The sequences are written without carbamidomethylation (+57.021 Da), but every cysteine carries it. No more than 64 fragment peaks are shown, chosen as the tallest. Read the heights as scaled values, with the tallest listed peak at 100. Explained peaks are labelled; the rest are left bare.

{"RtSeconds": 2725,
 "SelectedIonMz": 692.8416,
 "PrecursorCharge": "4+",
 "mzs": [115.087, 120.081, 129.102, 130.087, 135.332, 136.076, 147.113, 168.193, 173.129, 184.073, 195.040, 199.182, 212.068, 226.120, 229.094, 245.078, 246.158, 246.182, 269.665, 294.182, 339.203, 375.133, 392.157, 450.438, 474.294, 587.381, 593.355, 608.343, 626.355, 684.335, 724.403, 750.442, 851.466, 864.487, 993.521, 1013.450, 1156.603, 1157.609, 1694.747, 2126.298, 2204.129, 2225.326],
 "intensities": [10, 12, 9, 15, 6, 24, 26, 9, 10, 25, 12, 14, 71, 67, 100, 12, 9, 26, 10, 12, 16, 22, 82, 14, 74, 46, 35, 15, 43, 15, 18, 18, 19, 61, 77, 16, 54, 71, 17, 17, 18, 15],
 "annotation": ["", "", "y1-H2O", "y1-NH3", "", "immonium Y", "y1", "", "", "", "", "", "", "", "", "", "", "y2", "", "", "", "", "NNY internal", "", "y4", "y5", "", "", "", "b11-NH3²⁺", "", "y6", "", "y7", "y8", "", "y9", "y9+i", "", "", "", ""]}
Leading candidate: [Acetyl]-KMVYYGKPSCKNNYENYIDIVK, good
Elemental formula: C125H190N30O37S2 | Monoisotopic mass: 2767.3350 Da | Mass error: +0.8 ppm | Matched intensity: 48% | Backbone bonds with an ion: 8 of 21 | Protein: Polynucleotide 5'-hydroxyl-kinase NOL9 (NOL9, Q5SY16) | Species: Homo sapiens | Observed mass: 2767.337 Da | Stretches of unproven order: K1-N13, D19-I20

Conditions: Species sampled: Homo sapiens. The experiment used HCD for fragmentation.